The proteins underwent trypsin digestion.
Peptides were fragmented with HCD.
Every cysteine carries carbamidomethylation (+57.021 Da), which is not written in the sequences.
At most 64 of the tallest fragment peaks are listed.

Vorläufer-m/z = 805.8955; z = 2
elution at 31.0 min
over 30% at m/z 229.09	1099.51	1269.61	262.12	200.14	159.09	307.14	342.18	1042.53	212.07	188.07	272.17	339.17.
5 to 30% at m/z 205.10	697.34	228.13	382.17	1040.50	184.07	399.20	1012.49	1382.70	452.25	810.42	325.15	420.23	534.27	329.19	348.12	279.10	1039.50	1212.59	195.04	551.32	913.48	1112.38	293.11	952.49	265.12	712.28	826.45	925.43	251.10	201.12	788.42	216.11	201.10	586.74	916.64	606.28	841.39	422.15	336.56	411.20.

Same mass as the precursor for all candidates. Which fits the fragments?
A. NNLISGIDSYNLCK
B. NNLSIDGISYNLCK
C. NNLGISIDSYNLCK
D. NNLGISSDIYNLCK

Option D, NNLGISSDIYNLCK. In terms of matched b and y ions, the counts are 9 for A, 8 for B, 12 for C and 14 for D.

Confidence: 99%
Fragment annotation:
307.14,y2
420.23,y3
534.27,y4
697.34,y5
810.42,y6
925.43,y7
1012.49,y8
1099.51,y9
1212.59,y10
1269.61,y11
1382.70,y12
229.09,b2
342.18,b3
399.20,b4
212.07,b2-NH3
325.15,b3-NH3
382.17,b4-NH3
201.10,a2
200.14,int NL-CO
201.12,int IS
228.13,int NL